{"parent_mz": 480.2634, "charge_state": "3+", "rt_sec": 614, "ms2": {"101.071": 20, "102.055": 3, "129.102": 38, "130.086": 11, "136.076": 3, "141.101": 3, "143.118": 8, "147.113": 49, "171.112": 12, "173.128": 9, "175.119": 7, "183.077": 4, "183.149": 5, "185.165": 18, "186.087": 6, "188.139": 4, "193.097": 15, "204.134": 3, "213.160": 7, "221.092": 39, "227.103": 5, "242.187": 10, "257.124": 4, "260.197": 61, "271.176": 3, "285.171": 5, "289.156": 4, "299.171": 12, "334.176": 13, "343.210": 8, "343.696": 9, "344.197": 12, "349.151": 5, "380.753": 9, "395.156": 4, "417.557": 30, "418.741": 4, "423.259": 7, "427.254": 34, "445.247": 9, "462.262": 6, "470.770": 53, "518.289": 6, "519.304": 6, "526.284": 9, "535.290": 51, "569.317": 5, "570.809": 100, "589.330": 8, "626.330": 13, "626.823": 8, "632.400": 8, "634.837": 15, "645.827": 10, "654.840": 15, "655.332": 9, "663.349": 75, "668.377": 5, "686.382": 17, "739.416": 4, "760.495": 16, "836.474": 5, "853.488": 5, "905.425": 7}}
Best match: LGQAESPAVSRPAR
Posterior probability: 0.99
Mods: none; Chemical formula: C60H103N21O20; Theoretical neutral mass: 1437.7688 Da; Bonds covered: 8 of 13; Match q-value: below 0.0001; Protein's organism: Akkermansia muciniphila; Neutral mass: 1437.768 Da; Order taken from the database: P7-R11, P12-A13
Ion assignments:
101.07 → Imm-Q
102.06 → Imm-E
143.12 → a2
171.11 → b2
175.12 → y1
186.09 → int(GQ)
257.12 → int(GQA)
271.18 → a3
299.17 → b3
343.21 → y3
418.74 → y8-NH3(2+)
427.25 → y8(2+)
470.77 → y9(2+)
526.28 → y10-H2O(2+)
535.29 → y10(2+)
569.32 → y5-NH3
570.81 → y11(2+)
626.33 → y12-NH3(2+)
634.84 → y12(2+)
654.84 → y13-NH3(2+)
663.35 → y13(2+)
668.38 → y6-NH3
739.42 → y7-NH3
836.47 → y8-NH3

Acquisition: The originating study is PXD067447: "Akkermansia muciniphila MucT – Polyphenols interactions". Sample: Akkermansia muciniphila ATCC BAA-835. Recorded for this sample: strain: MucT (ATCC BAA-835); material: cells; medium: basal medium; treatment: vehicle control; time: 21 h. Peptides were generated by digestion with trypsin. Instrument: Orbitrap Exploris 480; fragmentation: HCD.